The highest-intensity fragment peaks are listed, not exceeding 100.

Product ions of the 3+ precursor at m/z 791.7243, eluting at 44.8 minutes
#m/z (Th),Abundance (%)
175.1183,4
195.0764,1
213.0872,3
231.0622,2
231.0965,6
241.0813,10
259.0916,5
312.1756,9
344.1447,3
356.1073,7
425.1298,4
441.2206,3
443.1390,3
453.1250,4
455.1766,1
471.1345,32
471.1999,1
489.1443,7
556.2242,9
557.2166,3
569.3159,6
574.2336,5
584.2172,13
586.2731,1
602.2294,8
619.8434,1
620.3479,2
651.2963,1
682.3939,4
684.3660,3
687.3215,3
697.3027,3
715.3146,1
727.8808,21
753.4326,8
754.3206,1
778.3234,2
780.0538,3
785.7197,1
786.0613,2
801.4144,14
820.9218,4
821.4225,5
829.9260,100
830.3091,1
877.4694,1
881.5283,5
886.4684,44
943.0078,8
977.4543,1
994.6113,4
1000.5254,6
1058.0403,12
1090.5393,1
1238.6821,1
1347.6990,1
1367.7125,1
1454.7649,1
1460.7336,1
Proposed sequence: EEDDLLGFSEEDLKAIKEHR
ID confidence: 0.99
Other candidates: none found
Mods: none
Molecular formula: C102H161N27O38
Precursor error: +0.6 ppm
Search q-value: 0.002
Precursor neutral mass: 2372.151 Da
Residues the ladder does not order: E11-D12
Peak annotations: [(175.1183, "y1"), (231.0622, "DD internal"), (231.0965, "a2"), (241.0813, "b2-H2O"), (259.0916, "b2"), (312.1756, "y2"), (344.1447, "DDL internal"), (356.1073, "b3-H2O"), (441.2206, "y3"), (471.1345, "b4-H2O"), (489.1443, "b4"), (569.3159, "y4"), (574.2336, "a5"), (584.2172, "b5-H2O"), (602.2294, "b5"), (619.8434, "y10 2+"), (682.3939, "y5"), (684.3660, "y11 2+"), (687.3215, "a6"), (697.3027, "b6-H2O"), (715.3146, "b6"), (727.8808, "y12 2+"), (753.4326, "y6"), (754.3206, "b7-H2O"), (785.7197, "precursor-H2O 3+"), (786.0613, "precursor-H2O 3+ isotope"), (801.4144, "y13 2+"), (820.9218, "y14-H2O 2+"), (821.4225, "y14-H2O 2+ isotope"), (829.9260, "y14 2+"), (877.4694, "y15-H2O 2+"), (881.5283, "y7"), (886.4684, "y15 2+"), (943.0078, "y16 2+"), (994.6113, "y8"), (1000.5254, "y17 2+"), (1058.0403, "y18 2+"), (1238.6821, "y10"), (1367.7125, "y11"), (1454.7649, "y12")]

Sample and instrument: Bottom-up proteomic characterization of crude venom from the Amazonian scorpion Tityus metuendus, part of a comparison of venoms from three Amazonian scorpion species with Tityus serrulatus as reference. This dataset holds a single run of T. metuendus venom digested with the multi-enzymatic limited digestion (MELD) protocol. Experimental condition: organism: Tityus metuendus; material: crude soluble venom; extract: multi-enzymatic limited digestion (trypsin, Glu-C, chymotrypsin); method: nanoLC-MS/MS, Q Exactive Plus, positive mode, DDA Top12. Fragmented by HCD.